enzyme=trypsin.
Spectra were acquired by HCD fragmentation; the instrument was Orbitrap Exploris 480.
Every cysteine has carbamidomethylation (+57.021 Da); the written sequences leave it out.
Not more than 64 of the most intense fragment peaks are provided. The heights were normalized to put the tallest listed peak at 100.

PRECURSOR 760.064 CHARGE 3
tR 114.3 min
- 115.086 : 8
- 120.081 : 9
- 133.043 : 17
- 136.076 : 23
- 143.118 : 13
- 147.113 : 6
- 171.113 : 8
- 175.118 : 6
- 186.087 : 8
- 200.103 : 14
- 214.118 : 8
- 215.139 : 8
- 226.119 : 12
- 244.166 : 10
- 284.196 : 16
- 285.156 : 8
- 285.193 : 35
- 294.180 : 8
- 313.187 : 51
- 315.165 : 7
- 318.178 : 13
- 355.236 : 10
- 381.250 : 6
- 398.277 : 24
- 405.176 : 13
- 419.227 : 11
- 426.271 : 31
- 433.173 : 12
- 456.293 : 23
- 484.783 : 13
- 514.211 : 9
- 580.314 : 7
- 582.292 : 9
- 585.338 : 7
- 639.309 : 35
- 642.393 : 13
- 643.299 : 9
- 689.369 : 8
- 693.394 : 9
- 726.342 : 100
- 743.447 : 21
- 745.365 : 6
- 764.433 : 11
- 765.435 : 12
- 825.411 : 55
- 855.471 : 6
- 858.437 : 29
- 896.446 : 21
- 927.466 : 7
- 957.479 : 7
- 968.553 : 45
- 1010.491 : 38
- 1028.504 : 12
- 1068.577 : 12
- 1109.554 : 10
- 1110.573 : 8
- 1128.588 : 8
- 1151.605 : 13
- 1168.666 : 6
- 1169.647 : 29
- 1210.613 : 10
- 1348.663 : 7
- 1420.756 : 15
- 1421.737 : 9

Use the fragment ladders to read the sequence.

Precursor at m/z 760.064 and 3+, hence neutral mass 2277.170 Da.

y ladder as read from the C-terminus, with water plus a proton (19.018) as the base:
y1 147.113: +128.095 = K
y(n) 318.178: +171.065 = possibly G + N
y(n) 419.227: +101.049 = T
y(n) 582.292: +163.065 = Y
y(n) 639.309: +57.017 = G
y(n) 726.342: +87.033 = S
y(n) 825.411: +99.069 = V
y(n) 896.446: +71.035 = A
y(n) 1010.491: +114.045 = N
y(n) 1109.554: +99.063 = V
y(n) 1210.613: +101.059 = T
y(n) 1420.756: +210.143 = possibly L/I + P
MH+ exceeds the last y ion by 857.42, corresponding to an unassigned stretch

b fragments, read from the N-terminus, starting with one proton (1.007):
b(n) 200.103: +199.096 = possibly A + Q
b(n) 313.187: +113.084 = L/I
b(n) 426.271: +113.084 = L/I
b(n) 858.437: +432.166 = an unassigned stretch
b(n) 1068.577: +210.140 = possibly L/I + P

Combined: [199.096 Da]LL[432.166 Da][210.140 Da]TVNAVSGYT[171.065 Da]K. These steps give only the mass of each gap. I and L are not distinguished.

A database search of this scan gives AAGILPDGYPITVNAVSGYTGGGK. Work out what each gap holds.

199.096 Da is AAG, whose residues add up to 199.096.
432.166 Da is PDGY, whose residues add up to 432.164.
210.140 Da is PI, whose residues add up to 210.137.
171.065 Da is GGG, whose residues add up to 171.064.
The whole peptide comes to 2277.164 Da, against 2277.170 measured.

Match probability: 99%
Marked peaks: 115.086 [a2], 136.076 [imm Y], 147.113 [y1], 186.087 [int NA], 200.103 [b3], 214.118 [int VN], 215.139 [int IT], 285.156 [int VNA], 285.193 [a4], 313.187 [b4], 315.165 [int TVN], 318.178 [y4], 381.250 [int GILP], 398.277 [a5], 419.227 [y5], 426.271 [b5], 433.173 [int PDGY], 582.292 [y6], 639.309 [y7], 726.342 [y8], 825.411 [y9], 858.437 [b9], 896.446 [y10], 1010.491 [y11], 1068.577 [b11], 1109.554 [y12], 1151.605 [b12-H2O], 1210.613 [y13], 1420.756 [y15]
Looks chimeric with: GLLASGGEFVGYCPQTSVPALR (3+), giving 171.113 [b2], 175.118 [y1], 284.196 [b3], 355.236 [b4], 456.293 [y4], 642.393 [y6], 743.447 [y7], 968.553 [y9], 1128.588 [y10], 1348.663 [y12]